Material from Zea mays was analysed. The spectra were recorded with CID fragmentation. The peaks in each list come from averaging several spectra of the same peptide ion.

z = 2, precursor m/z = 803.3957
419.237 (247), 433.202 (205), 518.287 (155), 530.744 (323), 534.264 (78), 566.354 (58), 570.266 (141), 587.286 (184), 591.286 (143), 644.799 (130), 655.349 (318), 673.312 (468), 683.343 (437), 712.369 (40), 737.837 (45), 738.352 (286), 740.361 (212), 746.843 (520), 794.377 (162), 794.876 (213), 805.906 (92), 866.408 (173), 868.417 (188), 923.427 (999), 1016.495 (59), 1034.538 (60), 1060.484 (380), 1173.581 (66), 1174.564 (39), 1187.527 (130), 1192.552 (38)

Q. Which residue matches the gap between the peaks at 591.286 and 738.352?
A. The gap is 147.066, which matches phenylalanine (F), residue mass 147.068.

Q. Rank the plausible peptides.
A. IFGDLHGQFGDLMR (near certain)

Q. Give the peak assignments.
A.
ion	m/z
y_3+	419.237
y_4+	534.264
y_5+	591.286
y_6+	738.352
y_7+	866.408
y_8+	923.427
y_9+	1060.484
y_9++	530.744
y_10++	587.286
y_11++	644.799
y_12++	673.312
y_13++	746.843
b_4+	433.202
b_6+	683.343
b_7+	740.361
b_8+	868.417
b_11+	1187.527
y_13-H2O++	737.837
a_6+	655.349
a_7+	712.369
prec-H2O++	794.377
prec-NH3++	794.876

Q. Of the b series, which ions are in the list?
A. b4, b6, b7, b8 and b11.

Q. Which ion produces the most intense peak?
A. m/z 923.427 represents y_8+, namely the last 8 residues (GQFGDLMR), charge 1+.